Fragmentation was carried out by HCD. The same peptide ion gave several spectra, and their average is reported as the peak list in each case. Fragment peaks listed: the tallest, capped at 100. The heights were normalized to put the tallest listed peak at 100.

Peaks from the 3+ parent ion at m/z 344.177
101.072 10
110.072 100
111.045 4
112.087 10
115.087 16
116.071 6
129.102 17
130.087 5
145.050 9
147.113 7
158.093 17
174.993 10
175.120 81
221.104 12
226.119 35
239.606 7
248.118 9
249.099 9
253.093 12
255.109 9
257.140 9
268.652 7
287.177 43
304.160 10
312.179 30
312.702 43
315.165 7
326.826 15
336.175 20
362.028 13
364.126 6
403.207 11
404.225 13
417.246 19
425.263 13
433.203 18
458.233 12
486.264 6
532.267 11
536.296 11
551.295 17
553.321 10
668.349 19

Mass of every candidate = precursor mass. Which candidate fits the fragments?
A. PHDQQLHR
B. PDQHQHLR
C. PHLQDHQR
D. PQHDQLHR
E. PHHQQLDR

(D)
b and y ions matched in the spectrum: 5 for A, 4 for B, 1 for C, 8 for D and 1 for E.

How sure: very high, 99%
Assigned peaks: 101.072 = Imm-Q; 110.072 = Imm-H; 112.087 = Imm-R-NH3; 158.093 = y1-NH3; 175.120 = y1; 226.119 = b2; 239.606 = b4²⁺; 253.093 = internal HD; 268.652 = y4-NH3²⁺; 312.179 = y2; 403.207 = y6²⁺; 425.263 = y3; 458.233 = y7-H2O²⁺; 536.296 = y4-NH3; 553.321 = y4; 668.349 = y5